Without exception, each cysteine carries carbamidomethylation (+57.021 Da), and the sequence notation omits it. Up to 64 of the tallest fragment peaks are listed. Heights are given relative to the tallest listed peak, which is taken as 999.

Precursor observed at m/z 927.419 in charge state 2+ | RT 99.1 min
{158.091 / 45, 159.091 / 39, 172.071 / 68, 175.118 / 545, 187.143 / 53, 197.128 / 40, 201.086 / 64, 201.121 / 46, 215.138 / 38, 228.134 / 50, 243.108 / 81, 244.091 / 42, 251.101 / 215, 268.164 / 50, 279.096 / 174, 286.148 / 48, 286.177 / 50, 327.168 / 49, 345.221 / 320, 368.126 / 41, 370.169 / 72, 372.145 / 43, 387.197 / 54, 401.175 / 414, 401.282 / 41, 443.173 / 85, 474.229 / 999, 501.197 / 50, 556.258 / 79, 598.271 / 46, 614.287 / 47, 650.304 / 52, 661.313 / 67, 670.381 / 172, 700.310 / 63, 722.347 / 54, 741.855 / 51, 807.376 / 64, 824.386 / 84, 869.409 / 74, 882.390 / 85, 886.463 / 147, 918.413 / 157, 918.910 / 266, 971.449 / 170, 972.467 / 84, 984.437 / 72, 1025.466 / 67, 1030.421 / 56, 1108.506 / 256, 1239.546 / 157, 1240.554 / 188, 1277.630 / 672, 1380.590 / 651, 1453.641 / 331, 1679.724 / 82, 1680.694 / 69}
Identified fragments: 175.12 (y1 +R) | 387.20 (y3 +PD) | 474.23 (y4 +S) | 807.38 (y7 +AFD) | 1025.47 (y9 +AF) | 1453.64 (y13) | 286.15 (b2 +RE) | 401.18 (b3 +D) | 1380.59 (b12) | 1679.72 (b15 +SPD) | 158.09 (y1-NH3) | 370.17 (y3-NH3) | 1680.69 (y15-NH3) | 882.39 (b8-H2O) | 918.41 (prec-H2O^2+) | 918.91 (prec-NH3^2+) | 201.09 (internal EA)
Ranked matches:
1. REDGIEEAFAFDSPDR: fairly high
Modified residues: none | Theoretical neutral mass: 1852.8228 Da | Cleavages seen: 7 of 15 | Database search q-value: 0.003 | Observed mass: 1852.823 Da | Residues the ladder does not order: R1-E2, G4-E7, A8-F9, A10-D12, P14-D15

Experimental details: Digested with trypsin. The measurements were made on Q Exactive.